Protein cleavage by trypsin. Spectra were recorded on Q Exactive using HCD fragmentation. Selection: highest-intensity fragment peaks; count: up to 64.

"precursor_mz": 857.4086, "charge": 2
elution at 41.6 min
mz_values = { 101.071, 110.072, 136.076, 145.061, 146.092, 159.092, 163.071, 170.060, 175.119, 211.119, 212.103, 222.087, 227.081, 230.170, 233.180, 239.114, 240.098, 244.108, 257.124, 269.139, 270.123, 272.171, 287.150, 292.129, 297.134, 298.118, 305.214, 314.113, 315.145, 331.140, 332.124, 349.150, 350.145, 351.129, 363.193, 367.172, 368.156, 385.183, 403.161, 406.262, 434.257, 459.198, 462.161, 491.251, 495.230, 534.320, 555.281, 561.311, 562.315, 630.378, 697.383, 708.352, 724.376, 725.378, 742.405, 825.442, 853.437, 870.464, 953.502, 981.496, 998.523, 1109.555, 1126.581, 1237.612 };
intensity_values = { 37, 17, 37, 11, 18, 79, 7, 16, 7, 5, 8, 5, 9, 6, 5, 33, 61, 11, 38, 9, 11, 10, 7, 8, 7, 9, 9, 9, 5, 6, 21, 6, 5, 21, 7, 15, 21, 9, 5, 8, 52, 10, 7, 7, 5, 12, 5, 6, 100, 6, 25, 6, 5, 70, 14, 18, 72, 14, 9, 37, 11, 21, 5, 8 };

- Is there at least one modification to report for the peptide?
  Yes. What should be reported: a TMTpro tag on the N-terminus.

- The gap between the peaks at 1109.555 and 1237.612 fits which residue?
  With a residue mass of 128.059, glutamine (Q) matches the gap of 128.057.

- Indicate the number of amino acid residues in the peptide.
  It has 11 residues.

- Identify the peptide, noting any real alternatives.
  (tmtpro)-EQYQQQQQWGS
Probability: 0.99

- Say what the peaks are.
  562.315	b2
159.092	immonium W
853.437	b4
725.378	b3
434.257	b1
257.124	QQ internal
101.071	immonium Q
981.496	b5
136.076	immonium Y
697.383	a3
1109.555	b6
825.442	a4
534.320	a2
244.108	WG internal
145.061	y2-H2O
459.198	y4-H2O
305.214	intact tag
385.183	QQQ internal
953.502	a5
406.262	a1
1237.612	b7
292.129	QY internal
287.150	QW-CO internal
163.071	y2
708.352	b3-NH3
349.150	y3
331.140	y3-H2O
315.145	QW internal

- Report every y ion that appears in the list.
  y2 and y3.

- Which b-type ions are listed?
  b1, b2, b3, b4, b5, b6 and b7.

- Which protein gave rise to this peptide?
  Heterogeneous nuclear ribonucleoprotein D0 (HNRNPD, Q14103), residues 261 to 271.

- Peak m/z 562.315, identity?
  m/z 562.315 is b2: the first 2 residues (EQ), charge 1+.